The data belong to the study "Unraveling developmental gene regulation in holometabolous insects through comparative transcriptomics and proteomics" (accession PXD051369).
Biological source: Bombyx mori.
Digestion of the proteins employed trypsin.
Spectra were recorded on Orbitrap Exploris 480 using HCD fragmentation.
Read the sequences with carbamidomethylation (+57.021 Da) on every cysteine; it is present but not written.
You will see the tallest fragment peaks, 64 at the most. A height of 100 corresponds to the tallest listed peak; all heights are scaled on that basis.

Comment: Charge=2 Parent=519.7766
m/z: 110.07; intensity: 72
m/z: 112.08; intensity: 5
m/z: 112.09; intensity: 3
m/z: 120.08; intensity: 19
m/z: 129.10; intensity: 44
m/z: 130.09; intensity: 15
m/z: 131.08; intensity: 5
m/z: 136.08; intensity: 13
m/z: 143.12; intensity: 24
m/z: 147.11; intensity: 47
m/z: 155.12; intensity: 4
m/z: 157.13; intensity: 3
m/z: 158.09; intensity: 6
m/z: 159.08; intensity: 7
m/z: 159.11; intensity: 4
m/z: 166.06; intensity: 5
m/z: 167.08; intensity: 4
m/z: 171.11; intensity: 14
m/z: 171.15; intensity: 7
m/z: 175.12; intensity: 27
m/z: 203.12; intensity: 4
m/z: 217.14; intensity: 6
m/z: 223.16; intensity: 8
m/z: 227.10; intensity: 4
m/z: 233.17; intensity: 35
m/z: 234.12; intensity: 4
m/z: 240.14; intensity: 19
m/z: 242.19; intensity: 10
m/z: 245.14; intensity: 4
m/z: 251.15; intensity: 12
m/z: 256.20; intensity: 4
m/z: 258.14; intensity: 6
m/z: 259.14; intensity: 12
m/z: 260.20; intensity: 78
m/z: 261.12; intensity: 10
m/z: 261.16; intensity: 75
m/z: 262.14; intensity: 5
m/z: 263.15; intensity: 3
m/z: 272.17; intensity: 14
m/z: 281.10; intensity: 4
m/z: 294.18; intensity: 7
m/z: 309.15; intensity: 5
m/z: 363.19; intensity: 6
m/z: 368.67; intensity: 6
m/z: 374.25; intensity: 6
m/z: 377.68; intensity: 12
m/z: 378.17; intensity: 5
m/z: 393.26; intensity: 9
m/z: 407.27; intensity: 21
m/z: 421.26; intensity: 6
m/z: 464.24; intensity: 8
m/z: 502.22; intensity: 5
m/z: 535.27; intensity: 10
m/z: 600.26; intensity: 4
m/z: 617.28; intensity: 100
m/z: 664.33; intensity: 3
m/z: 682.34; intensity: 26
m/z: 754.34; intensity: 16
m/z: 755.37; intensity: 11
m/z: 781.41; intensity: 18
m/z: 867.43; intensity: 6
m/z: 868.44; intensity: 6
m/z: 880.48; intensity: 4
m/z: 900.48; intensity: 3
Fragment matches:
y1	147.11
y2	262.14
y3	363.19
y4	464.24
y5	535.27
y6	682.34
y7	781.41
y8	880.48
b2	159.08
b3	258.14
y1-H2O	129.10
y1-NH3	130.09
y6-H2O	664.33
b3-H2O	240.14
a2	131.08
Imm-F	120.08
Candidate peptides:
1. ASVVFATTDK, 99%
Mods: none
Error: -0.7 ppm
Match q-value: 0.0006
Source protein: Short-chain specific acyl-CoA dehydrogenase, mitochondrial (101743734, A0A8R1WHD0)
Location: 189-198